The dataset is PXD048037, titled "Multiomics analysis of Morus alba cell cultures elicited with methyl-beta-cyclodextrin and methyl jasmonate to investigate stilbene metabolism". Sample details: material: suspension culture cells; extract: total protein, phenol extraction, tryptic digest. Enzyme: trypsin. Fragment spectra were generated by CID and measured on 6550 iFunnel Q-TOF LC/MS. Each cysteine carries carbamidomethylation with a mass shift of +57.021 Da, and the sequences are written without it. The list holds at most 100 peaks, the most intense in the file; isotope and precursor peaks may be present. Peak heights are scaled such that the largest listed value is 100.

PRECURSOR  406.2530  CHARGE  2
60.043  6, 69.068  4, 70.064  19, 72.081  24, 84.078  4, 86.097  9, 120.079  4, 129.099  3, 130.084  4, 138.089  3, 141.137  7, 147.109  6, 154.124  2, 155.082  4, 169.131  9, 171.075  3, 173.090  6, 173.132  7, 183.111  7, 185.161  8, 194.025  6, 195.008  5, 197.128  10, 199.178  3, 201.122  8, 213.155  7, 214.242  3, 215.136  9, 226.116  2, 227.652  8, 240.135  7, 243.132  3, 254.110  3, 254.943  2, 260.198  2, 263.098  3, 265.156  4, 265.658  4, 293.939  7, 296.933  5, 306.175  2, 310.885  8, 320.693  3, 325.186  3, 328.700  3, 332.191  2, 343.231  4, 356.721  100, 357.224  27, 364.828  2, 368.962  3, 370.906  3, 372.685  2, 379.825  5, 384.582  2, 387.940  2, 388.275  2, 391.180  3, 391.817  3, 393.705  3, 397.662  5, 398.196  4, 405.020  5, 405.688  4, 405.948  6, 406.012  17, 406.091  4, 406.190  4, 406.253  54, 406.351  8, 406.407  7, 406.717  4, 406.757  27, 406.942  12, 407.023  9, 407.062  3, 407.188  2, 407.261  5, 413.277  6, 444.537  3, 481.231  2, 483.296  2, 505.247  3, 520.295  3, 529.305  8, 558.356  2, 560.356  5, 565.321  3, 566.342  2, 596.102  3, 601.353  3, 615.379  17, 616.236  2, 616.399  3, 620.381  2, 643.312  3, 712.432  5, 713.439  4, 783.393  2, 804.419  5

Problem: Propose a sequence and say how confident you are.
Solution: VPGAVGAIK (0.90)

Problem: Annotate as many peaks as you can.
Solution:
260.20 → y2
558.36 → y6
615.38 → y7
712.43 → y8
356.72 → y8 2+
197.13 → b2
325.19 → b4
130.08 → y1-NH3
169.13 → a2
406.25 → prec 2+
226.12 → int PGA
70.06 → P immonium
72.08 → V immonium
86.10 → L/I immonium
357.22 → y8 2+ M+1
713.44 → y8 M+1

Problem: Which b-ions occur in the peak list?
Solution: b2 and b4.